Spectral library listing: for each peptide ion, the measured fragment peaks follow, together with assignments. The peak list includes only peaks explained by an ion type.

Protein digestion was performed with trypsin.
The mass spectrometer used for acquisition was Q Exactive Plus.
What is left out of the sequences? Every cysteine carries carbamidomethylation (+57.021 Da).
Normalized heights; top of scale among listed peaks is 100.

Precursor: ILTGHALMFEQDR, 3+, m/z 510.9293
110.0715 100 imm. H
120.0809 33 imm. F
175.1189 56 y1
199.1810 55 a2
227.1761 21 b2
296.1353 30 internal TGH
418.2056 15 y3
547.2460 20 y4
573.7715 30 y9++
593.3401 13 b6
652.8035 36 y11++
694.3128 56 y5
709.3524 26 y12++
825.3546 47 y6
938.4345 71 y7
1009.4849 49 y8
Probability correct: 0.99

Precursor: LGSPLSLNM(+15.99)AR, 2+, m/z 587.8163
86.0971 46 imm. L/I
157.0974 3 internal SP-CO
171.1127 19 b2
175.1194 9 y1
183.1493 28 internal PL-CO
185.0924 6 internal SP
201.1239 3 internal LS
211.1441 19 internal PL
246.1564 3 y2
258.1446 10 b3
280.1657 17 internal SPL-H2O
298.1757 7 internal SPL
355.1992 3 b4
443.2373 3 y4-CH4SO
507.2334 16 y4
556.3226 3 y5-CH4SO
620.3181 16 y5
643.3517 19 y6-CH4SO
707.3494 84 y6
756.4346 7 y7-CH4SO
820.4322 27 y7
853.4869 24 y8-CH4SO
899.4705 12 y8-H2O
917.4870 100 y8
986.5070 25 y9-H2O
1004.5226 10 y9
1061.5356 8 y10
Probability correct: 0.99

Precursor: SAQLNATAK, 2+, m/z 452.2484
84.0449 19 imm. Q-NH3
84.0813 30 imm. K-NH3
86.0970 33 imm. L/I
87.0559 12 imm. N
101.0713 72 imm. Q
129.1022 49 y1-H2O
130.0860 15 y1-NH3
131.0815 100 a2
147.1126 35 y1
159.0762 58 b2
201.1232 4 y2-NH3
218.1499 13 y2
287.1335 10 b3
319.1967 16 y3
390.2327 14 y4
400.2196 4 b4
487.2489 5 y5-NH3
504.2760 38 y5
617.3601 63 y6
727.4073 52 y7-H2O
728.3920 37 y7-NH3
745.4178 27 y7
Probability correct: 0.99

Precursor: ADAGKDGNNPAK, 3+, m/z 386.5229
84.0816 56 imm. K-NH3
87.0561 8 imm. N
101.0716 9 internal AG-CO
129.0662 4 internal AG
129.1026 100 y1-H2O
130.0866 22 y1-NH3
141.1023 5 internal PA-CO
147.1131 35 y1
159.0767 53 a2
169.0974 7 internal PA
186.1241 23 internal GK
187.0717 45 b2
218.1503 9 y2
315.2033 36 y3
372.1886 6 internal DAGK
429.2462 6 y4
600.3105 24 y6
698.3148 6 y7-NH3
715.3375 64 y7
826.4092 6 y8-NH3
843.4343 25 y8
883.4315 8 y9-NH3
900.4542 56 y9
954.4671 7 y10-NH3
971.4919 62 y10
1068.4998 13 y11-H2O
1086.5188 43 y11
Probability correct: 0.99